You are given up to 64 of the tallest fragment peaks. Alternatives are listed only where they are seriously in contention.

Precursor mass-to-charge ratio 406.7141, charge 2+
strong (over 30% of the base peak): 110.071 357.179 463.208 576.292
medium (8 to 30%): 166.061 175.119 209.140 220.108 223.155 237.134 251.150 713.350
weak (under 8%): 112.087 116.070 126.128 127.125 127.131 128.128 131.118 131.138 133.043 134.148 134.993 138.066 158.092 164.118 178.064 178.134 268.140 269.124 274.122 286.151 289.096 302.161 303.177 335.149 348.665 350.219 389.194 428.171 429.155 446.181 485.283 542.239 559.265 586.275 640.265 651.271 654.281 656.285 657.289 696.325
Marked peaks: -
Possible sequences: no reliable match
Measured neutral mass: 811.414 Da

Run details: Species in the dataset: Acyrthosiphon pisum and Mus musculus. Carbonate membrane enrichment, NEM blocking of free cysteines, Lys-C/trypsin digestion, TMTpro labelling, SDC acid precipitation, DTT de-palmitoylation and iodoacetamide alkylation, high-pH RP fractionation into 20 fractions; nanoLC C18, Orbitrap Exploris 480, HCD. The sample: material: tissue membrane protein fraction (pooled TMT mix of six tissues); tmt channels: kidney, heart, brain, liver, brown adipose tissue, white adipose tissue (2 replicates each), tissue mixture; extract: SDC-ACE enriched de-palmitoylated peptides; method: TMTpro labelling, high pH RP fractionation, Orbitrap Exploris 480, HCD; fraction: high pH fraction 03. The peptides come from proteins digested with trypsin. Fragmentation type: HCD.